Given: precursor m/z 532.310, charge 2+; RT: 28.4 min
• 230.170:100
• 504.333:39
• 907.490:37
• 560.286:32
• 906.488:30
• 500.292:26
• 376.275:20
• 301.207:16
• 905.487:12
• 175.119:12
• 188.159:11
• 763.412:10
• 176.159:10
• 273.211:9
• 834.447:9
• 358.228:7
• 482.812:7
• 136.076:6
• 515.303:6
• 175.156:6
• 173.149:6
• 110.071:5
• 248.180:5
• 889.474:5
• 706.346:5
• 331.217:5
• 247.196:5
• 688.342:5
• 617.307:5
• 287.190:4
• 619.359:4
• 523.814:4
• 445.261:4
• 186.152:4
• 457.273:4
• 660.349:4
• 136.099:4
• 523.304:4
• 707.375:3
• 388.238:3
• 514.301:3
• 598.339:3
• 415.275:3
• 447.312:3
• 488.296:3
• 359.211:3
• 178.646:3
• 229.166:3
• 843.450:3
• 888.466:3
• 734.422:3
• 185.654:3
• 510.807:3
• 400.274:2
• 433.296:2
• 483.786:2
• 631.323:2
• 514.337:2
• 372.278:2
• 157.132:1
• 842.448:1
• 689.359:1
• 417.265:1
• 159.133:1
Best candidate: [TMT6plex]-AGSDGAK[TMT6plex]
Confidence in the match: secure, 99%
Mods: a TMT 6/10/11-plex tag on the N-terminus and a TMT 6/10/11-plex tag on K7; Bond coverage: 6 of 6; Protein's organism: Mus musculus; Neutral mass: 1062.605 Da
Fragment assignments:
230.170 intact tag
273.211 a(1)
301.207 b(1)
358.228 b(2)
376.275 y(1)
417.265 a(3)
445.261 b(3)
447.312 y(2)
504.333 y(3)
523.304 p-18^2+
560.286 b(4)
617.307 b(5)
619.359 y(4)
660.349 a(6)
688.342 b(6)
689.359 y(5)-17
763.412 y(6)

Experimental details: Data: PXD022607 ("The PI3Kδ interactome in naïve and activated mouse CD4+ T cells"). Species sampled: Mus musculus. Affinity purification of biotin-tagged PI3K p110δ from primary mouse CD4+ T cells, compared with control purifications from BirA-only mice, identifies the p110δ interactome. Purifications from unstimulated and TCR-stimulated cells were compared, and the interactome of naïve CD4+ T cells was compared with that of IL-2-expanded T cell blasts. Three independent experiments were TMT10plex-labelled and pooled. The protein sample was treated with trypsin for digestion. Mass spectrometer: Q Exactive Plus. Fragmentation method: HCD.